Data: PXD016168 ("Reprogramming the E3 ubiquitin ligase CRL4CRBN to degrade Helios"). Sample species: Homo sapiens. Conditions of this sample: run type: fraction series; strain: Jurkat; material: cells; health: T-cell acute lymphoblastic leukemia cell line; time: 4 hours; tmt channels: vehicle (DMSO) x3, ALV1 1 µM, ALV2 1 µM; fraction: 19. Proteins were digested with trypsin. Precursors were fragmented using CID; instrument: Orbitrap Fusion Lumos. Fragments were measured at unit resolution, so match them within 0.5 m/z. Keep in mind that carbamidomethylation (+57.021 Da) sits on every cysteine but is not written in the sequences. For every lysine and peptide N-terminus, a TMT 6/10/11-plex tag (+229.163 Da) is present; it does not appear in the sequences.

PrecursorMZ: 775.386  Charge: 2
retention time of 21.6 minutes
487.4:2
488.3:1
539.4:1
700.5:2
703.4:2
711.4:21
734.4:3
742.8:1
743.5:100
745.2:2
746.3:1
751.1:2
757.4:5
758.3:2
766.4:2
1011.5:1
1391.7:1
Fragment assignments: 539.4 = y2+ +YK | 1011.5 = b6+
Sequences that fit:
1) QEM(ox)TM(ox)EYK (0.90)
Monoisotopic mass: 1548.7570 Da | Protein's organism: Homo sapiens | Precursor neutral mass: 1548.757 Da | Order taken from the database: Q1-E6, Y7-K8